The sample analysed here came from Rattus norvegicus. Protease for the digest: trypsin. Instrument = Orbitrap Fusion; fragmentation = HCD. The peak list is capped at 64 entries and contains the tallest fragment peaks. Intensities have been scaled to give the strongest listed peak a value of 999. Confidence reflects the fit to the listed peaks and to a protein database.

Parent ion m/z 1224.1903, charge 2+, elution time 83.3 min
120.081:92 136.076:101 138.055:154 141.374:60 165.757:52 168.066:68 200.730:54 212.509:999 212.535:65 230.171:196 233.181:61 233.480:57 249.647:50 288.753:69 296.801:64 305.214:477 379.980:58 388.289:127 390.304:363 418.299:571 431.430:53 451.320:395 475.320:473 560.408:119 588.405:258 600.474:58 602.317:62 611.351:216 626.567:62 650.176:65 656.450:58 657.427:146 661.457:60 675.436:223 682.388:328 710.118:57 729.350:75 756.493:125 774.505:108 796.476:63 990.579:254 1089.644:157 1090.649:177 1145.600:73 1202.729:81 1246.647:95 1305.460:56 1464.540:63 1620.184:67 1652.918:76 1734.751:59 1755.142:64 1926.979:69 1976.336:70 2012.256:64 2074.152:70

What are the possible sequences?
(+304.21)-IGLSVSEVITGYEIAC(+57.02)K(+304.21) (99%)

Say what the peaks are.
136.076: Y immonium, 305.214: cleaved tag, 390.304: a1, 418.299: b1, 451.320: y1, 475.320: b2, 560.408: a3, 588.405: b3, 611.351: y2, 657.427: b4-H2O, 675.436: b4, 682.388: y3, 756.493: b5-H2O, 774.505: b5, 990.579: b7, 1089.644: b8, 1090.649: b8 iso1, 1202.729: b9, 1652.918: b13

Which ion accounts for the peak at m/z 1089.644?
That's b8 at m/z 1089.644, in other words the first 8 residues (IGLSVSEV), charge 1+.

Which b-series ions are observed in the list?
b1, b2, b3, b4, b5, b7, b8, b9 and b13.

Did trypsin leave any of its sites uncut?
Zero.

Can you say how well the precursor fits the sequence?
+0.9 ppm, based on a calculated m/z of 1224.1892.